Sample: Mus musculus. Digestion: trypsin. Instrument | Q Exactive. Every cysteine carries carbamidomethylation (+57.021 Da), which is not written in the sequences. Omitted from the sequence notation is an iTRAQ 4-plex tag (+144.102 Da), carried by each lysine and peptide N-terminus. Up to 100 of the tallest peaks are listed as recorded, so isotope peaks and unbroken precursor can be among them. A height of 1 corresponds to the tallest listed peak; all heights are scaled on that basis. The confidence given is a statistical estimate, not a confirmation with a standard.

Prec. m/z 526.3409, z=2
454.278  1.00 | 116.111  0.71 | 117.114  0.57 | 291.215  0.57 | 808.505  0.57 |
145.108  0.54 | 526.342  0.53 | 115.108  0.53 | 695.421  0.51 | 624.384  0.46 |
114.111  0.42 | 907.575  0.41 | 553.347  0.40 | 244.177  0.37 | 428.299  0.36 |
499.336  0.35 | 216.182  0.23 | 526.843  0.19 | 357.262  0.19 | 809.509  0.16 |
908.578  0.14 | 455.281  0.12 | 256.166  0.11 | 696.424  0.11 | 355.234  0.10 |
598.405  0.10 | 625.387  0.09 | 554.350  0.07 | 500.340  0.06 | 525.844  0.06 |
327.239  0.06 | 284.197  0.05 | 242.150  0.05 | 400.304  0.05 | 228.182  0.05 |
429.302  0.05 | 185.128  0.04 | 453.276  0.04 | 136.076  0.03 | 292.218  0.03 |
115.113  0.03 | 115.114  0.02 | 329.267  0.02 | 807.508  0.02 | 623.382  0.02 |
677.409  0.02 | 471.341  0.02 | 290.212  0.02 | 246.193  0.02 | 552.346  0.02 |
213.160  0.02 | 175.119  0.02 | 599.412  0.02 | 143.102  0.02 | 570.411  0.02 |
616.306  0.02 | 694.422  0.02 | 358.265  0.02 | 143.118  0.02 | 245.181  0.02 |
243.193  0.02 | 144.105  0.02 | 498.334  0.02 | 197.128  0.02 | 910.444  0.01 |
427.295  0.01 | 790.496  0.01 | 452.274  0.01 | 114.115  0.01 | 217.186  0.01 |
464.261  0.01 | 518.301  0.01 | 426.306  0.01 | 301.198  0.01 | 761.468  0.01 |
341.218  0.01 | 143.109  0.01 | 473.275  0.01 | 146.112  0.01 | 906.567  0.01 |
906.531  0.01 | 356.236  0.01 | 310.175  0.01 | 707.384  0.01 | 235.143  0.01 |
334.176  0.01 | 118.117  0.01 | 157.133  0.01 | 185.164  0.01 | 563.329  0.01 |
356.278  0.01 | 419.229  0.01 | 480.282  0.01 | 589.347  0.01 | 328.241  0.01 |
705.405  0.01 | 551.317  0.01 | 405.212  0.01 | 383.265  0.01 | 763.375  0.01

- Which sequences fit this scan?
  VLAAVYK
Confidence: very high, 99%

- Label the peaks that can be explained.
  114.11 tag reporter, 114.12 tag reporter, 115.11 tag reporter, 115.11 tag reporter, 115.11 tag reporter, 116.11 tag reporter, 117.11 tag reporter, 118.12 tag reporter iso1, 136.08 Imm-Y, 145.11 tag ion, 146.11 tag ion iso1, 157.13 int(LA-CO), 185.13 int(LA), 216.18 a1, 217.19 a1 iso1, 242.15 int(AAV), 244.18 b1, 245.18 b1 iso1, 256.17 int(LAA), 291.22 y1, 292.22 y1 iso1, 329.27 a2, 334.18 int(AVY), 355.23 int(LAAV), 356.24 int(LAAV) iso1, 357.26 b2, 358.27 b2 iso1, 400.30 a3, 405.21 int(AAVY), 428.30 b3, 429.30 b3 iso1, 454.28 y2, 455.28 y2 iso1, 471.34 a4, 499.34 b4, 500.34 b4 iso1, 526.34 precursor 2+, 526.84 precursor 2+ iso1, 553.35 y3, 554.35 y3 iso1, 570.41 a5, 598.41 b5, 599.41 b5 iso1, 624.38 y4, 625.39 y4 iso1, 695.42 y5, 696.42 y5 iso1, 761.47 b6, 808.51 y6, 809.51 y6 iso1

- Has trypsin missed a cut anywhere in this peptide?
  The peptide contains none.

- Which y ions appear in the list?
  y1, y2, y3, y4, y5 and y6.

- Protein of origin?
  Fructose-bisphosphate aldolase C (Aldoc, P05063), residues 209 to 215 (not unique: other genes encoding it, 4).

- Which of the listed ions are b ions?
  b1, b2, b3, b4, b5 and b6.